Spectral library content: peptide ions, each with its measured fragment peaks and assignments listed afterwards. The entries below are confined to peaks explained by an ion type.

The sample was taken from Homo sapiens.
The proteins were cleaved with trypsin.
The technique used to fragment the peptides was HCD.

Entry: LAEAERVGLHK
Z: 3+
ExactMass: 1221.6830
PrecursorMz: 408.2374
moz: [102.06, 110.07, 129.10, 130.09, 147.11, 157.13, 173.09, 185.13, 201.09, 266.16, 284.17, 446.26, 455.27, 510.79, 519.79, 546.30, 555.31, 798.45, 826.45, 909.53]
height: [11, 90, 58, 39, 50, 58, 14, 28, 14, 14, 16, 6, 24, 30, 63, 31, 100, 16, 32, 8]
ion: ["E immonium", "H immonium", "y1-H2O", "y1-NH3", "y1", "a2", "internal AE-CO", "b2", "internal AE", "y2-H2O", "y2", "y8-H2O 2+", "y8 2+", "y9-H2O 2+", "y9 2+", "y10-H2O 2+", "y10 2+", "a8", "b8", "y8"]
Assignment confidence: 99%

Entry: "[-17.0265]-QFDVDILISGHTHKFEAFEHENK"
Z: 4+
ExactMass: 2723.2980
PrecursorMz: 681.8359
moz: [110.07, 120.08, 129.10, 187.11, 195.09, 199.18, 201.12, 215.10, 227.18, 229.12, 231.11, 239.12, 244.13, 249.10, 259.11, 261.16, 266.16, 267.11, 328.19, 330.13, 342.20, 367.21, 372.19, 374.14, 383.17, 390.20, 445.21, 473.21, 509.25, 527.26, 570.22, 588.23, 638.30, 656.30, 701.31, 803.37, 855.90, 856.40, 890.42, 899.43, 947.46, 955.97, 1003.45, 1012.51, 1013.01, 1133.50, 1150.52, 1278.63, 1415.67]
height: [21, 35, 21, 47, 7, 55, 100, 24, 21, 69, 75, 15, 8, 10, 58, 35, 8, 13, 8, 36, 41, 7, 20, 64, 8, 10, 64, 43, 10, 34, 8, 40, 8, 16, 9, 19, 7, 9, 14, 29, 13, 16, 16, 13, 19, 7, 34, 10, 8]
ion: ["H immonium", "F immonium", "y1-H2O", "internal DV-CO", "internal GH", "internal IL-CO", "internal IS", "internal DV", "internal IL", "internal DI", "a2", "internal HT", "y2-NH3", "internal EH-H2O", "b2", "y2", "internal HK", "internal EH", "internal VDI", "internal DVD", "internal DIL", "internal THK", "y3-H2O", "b3", "internal SGHT", "y3", "a4", "b4", "y4-H2O", "y4", "b5-H2O", "b5", "y5-H2O", "y5", "b6", "y6", "y14 2+", "y7-H2O", "y15-H2O 2+", "y15 2+", "y16-NH3 2+", "y16 2+", "y8", "y17 2+", "y17 2+ M+1", "y9-NH3", "y9", "y10", "y11"]
Assignment confidence: 99%

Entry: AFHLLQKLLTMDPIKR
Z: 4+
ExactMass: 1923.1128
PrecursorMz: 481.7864
moz: [110.07, 120.08, 175.12, 187.14, 191.12, 199.18, 215.14, 219.11, 223.16, 227.18, 251.15, 257.18, 285.13, 303.21, 314.69, 338.16, 348.12, 356.17, 364.24, 380.21, 416.30, 427.26, 427.51, 430.74, 441.26, 461.21, 469.26, 476.29, 478.28, 487.28, 492.29, 513.35, 523.66, 523.99, 543.82, 569.34, 569.68, 582.34, 607.87, 628.38, 706.39, 710.40, 728.44, 759.42, 838.50, 860.47, 973.55]
height: [20, 22, 18, 6, 24, 14, 6, 4, 8, 6, 15, 100, 7, 27, 4, 10, 7, 36, 4, 5, 25, 11, 12, 25, 5, 4, 21, 7, 4, 28, 6, 73, 4, 6, 9, 17, 20, 17, 7, 20, 6, 13, 5, 16, 5, 23, 8]
ion: ["H immonium", "F immonium", "y1", "internal LT-CO", "a2", "internal LL-CO", "internal LT", "b2", "internal HL-CO", "internal LL", "internal HL", "y4 2+", "internal FH", "y2", "y5 2+", "b3-H2O", "internal TMD", "b3", "internal HLL", "y6 2+", "y3", "y14 4+", "y14 4+ M+1", "y7 2+", "a4", "internal LTMD", "b4", "b8 2+", "y8-H2O 2+", "y8 2+", "internal HLLQ", "y4", "y13 3+", "y13 3+ M+1", "y9 2+", "y14 3+", "y14 3+ M+1", "b5", "y10 2+", "y5", "b12 2+", "b6", "y12 2+", "y6", "b7", "y7", "y8"]
Assignment confidence: 99%

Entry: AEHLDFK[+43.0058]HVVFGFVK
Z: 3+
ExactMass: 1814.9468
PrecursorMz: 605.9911
moz: [129.10, 130.09, 147.11, 173.09, 223.15, 246.18, 251.15, 320.13, 338.14, 366.18, 450.27, 451.23, 466.77, 502.73, 511.24, 539.29, 560.78, 566.26, 597.34, 600.31, 610.31, 696.41, 703.85, 712.35, 713.33, 795.48, 867.40, 932.52]
height: [67, 50, 60, 28, 12, 42, 16, 15, 78, 13, 15, 35, 36, 12, 33, 33, 18, 17, 55, 13, 11, 100, 18, 11, 31, 58, 15, 18]
ion: ["y1-H2O", "y1-NH3", "y1", "a2", "internal HL-CO", "y2", "internal HL", "b3-H2O", "b3", "internal HLD", "y4", "b4", "y8 2+", "b8-NH3 2+", "b8 2+", "y13 3+", "b9 2+", "b5", "y5", "precursor-NH3 3+", "b10 2+", "y6", "b12-NH3 2+", "b12 2+", "b6", "y7", "b7-NH3", "y8"]
Assignment confidence: 98%